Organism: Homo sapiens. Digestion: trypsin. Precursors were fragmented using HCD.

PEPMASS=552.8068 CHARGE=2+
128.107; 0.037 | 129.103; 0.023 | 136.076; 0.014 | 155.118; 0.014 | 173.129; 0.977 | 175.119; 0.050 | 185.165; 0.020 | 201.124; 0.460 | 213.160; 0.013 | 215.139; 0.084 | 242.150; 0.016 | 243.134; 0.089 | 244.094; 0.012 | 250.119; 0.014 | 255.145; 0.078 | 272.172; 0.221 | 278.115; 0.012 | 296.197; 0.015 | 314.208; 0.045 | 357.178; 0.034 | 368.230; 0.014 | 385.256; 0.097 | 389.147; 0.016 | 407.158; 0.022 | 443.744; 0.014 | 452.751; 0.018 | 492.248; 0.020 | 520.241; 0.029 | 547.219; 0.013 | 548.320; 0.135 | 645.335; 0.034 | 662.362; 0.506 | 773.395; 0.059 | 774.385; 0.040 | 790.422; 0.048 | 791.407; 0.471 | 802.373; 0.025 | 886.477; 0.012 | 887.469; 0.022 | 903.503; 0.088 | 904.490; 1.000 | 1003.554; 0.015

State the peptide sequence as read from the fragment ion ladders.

Precursor at m/z 552.8068 and 2+, hence neutral mass 1103.599 Da.

From a start of water plus a proton (19.018), the y ions read from the C-terminal end:
y1 175.119: +156.101 = R
y2 272.172: +97.053 = P
y3 385.256: +113.084 = L/I
y4 548.320: +163.064 = Y
y5 662.362: +114.042 = N
y6 791.407: +129.045 = perhaps E
y7 904.490: +113.083 = L/I
y8 1003.554: +99.064 = V
Last y -> MH+ (whole peptide): 101.05 = T

b ladder, read from the N-terminal end, beginning with a proton (1.007):
b2 201.124: +200.117 = a mass that would fit L/I + S, or T + V
b3 314.208: +113.084 = L/I

Together the steps give TVL<gap 129.045>NYLPR, with each open stretch written as its mass. Any L could be I.

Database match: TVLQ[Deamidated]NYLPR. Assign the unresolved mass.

129.045 Da is Q[Deamidated], whose residues add up to 129.043.
Total: 1103.598 Da calculated, 1103.599 Da from the precursor.

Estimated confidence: near certain
Peak identities: 175.119 y1+; 272.172 y2+; 385.256 y3+; 548.320 y4+; 662.362 y5+; 791.407 y6+; 904.490 y7+; 452.751 y7++; 1003.554 y8+; 201.124 b2+; 314.208 b3+; 255.145 y2-NH3+; 368.230 y3-NH3+; 645.335 y5-NH3+; 774.385 y6-NH3+; 887.469 y7-NH3+; 296.197 b3-H2O+; 173.129 a2+; 185.165 VL-CO internal; 213.160 VL internal; 215.139 LQ[Deamidated]-CO internal; 243.134 LQ[Deamidated] internal; 244.094 Q[Deamidated]N internal; 250.119 NY-CO internal; 278.115 NY internal; 357.178 LQ[Deamidated]N internal; 407.158 Q[Deamidated]NY internal; 520.241 LQ[Deamidated]NY internal; 136.076 immonium Y